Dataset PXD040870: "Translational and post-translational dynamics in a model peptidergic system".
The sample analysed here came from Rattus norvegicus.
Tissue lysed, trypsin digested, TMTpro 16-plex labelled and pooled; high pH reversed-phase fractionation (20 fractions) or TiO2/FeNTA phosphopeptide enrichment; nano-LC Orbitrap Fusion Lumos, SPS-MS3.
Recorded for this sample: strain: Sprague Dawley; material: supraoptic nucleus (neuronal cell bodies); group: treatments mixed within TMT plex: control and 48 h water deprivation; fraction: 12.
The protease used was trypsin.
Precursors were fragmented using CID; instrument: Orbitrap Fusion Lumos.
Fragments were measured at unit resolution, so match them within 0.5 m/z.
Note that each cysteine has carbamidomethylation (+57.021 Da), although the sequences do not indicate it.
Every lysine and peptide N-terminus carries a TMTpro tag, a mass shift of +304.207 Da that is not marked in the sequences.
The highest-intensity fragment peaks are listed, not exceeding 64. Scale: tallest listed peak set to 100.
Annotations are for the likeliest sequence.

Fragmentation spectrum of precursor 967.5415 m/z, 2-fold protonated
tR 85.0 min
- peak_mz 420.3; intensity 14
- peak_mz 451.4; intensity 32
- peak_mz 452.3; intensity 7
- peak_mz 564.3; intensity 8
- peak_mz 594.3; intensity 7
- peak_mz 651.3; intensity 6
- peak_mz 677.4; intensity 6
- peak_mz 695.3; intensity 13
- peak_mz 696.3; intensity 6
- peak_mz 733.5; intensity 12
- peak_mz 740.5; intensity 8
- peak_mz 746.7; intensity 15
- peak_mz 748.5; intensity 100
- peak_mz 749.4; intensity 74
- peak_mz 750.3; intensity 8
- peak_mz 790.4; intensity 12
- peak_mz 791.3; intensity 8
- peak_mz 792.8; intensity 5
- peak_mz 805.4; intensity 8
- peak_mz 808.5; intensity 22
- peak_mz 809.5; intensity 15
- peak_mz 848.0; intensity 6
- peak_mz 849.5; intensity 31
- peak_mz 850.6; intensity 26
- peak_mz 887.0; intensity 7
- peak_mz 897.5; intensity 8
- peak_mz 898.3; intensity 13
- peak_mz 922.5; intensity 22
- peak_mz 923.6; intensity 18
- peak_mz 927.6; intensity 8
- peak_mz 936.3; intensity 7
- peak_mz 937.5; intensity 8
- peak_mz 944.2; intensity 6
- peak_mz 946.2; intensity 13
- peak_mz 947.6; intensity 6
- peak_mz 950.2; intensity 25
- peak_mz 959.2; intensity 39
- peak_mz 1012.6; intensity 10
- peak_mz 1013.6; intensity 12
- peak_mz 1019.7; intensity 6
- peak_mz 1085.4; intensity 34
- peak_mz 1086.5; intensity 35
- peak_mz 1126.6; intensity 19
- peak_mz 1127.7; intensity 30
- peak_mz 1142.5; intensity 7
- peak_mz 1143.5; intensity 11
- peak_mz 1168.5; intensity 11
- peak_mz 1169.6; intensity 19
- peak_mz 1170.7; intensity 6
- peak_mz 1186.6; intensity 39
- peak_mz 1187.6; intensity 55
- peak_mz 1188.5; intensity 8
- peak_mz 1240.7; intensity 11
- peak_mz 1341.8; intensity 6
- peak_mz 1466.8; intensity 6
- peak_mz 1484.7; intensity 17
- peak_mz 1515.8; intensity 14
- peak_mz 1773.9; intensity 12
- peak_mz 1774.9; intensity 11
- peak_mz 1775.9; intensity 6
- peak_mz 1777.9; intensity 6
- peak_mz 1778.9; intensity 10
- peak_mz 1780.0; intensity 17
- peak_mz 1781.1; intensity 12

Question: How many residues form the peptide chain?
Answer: 12 residues in total.

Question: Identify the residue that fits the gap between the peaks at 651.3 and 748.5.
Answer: The spacing comes out at 97.2. That corresponds to proline (P), residue mass 97.1.

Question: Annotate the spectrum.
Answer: 420.3 = b1, 451.4 = y1, 452.3 = y1 isotope, 564.3 = y2, 594.3 = b3, 651.3 = y3, 677.4 = b4-H2O, 695.3 = b4, 696.3 = b4 isotope, 748.5 = y4, 790.4 = b5-H2O, 808.5 = b5, 849.5 = y5, 922.5 = b6, 1012.6 = y6, 1085.4 = b7, 1126.6 = y7, 1168.5 = b8-H2O, 1169.6 = b8-NH3, 1170.7 = b8-NH3 isotope, 1186.6 = b8, 1466.8 = b11-NH3

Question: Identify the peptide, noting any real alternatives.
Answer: DSSTINYTPSLK [confident]

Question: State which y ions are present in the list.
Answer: y1, y2, y3, y4, y5, y6 and y7.

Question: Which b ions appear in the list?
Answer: b1, b3, b4, b5, b6, b7 and b8.

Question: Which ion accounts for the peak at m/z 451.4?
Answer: That's y1 at m/z 451.4, in other words the last residue (K), charge 1+.

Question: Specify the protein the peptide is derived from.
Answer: Ig-like domain-containing protein (A0ABK0M4I6), residues 54 to 65; the same sequence is also encoded elsewhere (other genes: 1).